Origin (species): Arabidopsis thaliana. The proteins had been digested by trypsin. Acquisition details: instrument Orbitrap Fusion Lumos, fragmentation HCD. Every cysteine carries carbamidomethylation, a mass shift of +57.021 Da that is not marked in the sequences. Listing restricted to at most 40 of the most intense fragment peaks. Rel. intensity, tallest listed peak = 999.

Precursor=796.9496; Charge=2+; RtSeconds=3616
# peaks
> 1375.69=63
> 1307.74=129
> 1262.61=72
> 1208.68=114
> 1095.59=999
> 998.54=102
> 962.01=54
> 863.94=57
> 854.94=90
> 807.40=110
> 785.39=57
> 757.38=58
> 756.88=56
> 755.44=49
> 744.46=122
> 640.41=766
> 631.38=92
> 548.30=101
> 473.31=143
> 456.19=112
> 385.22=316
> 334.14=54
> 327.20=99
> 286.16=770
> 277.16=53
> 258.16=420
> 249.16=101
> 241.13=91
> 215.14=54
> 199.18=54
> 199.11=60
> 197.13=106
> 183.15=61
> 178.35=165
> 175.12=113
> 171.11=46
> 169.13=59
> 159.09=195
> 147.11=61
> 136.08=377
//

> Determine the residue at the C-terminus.
Arginine (R).

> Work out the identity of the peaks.
175.12 [y1]; 640.41 [y6]; 755.44 [y7]; 998.54 [y9]; 1095.59 [y10]; 548.30 [y10++]; 1208.68 [y11]; 1307.74 [y12]; 286.16 [b2]; 385.22 [b3]; 258.16 [a2]; 169.13 [internal PV-CO]; 171.11 [internal VA]; 197.13 [internal PV]; 456.19 [internal PGWD]; 159.09 [W immonium]

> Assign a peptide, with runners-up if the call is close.
#1 WVVLPGWDPVVAVR - very strong
Likely interfering peptide: YLASDHFTLVDLHTIPVIQYLLGTPTKK (4+), giving 147.11 [y1]; 277.16 [b2]; 473.31 [y4]; 631.38 [y6]; 744.46 [y7]; 1262.61 [b11]; 1375.69 [b12]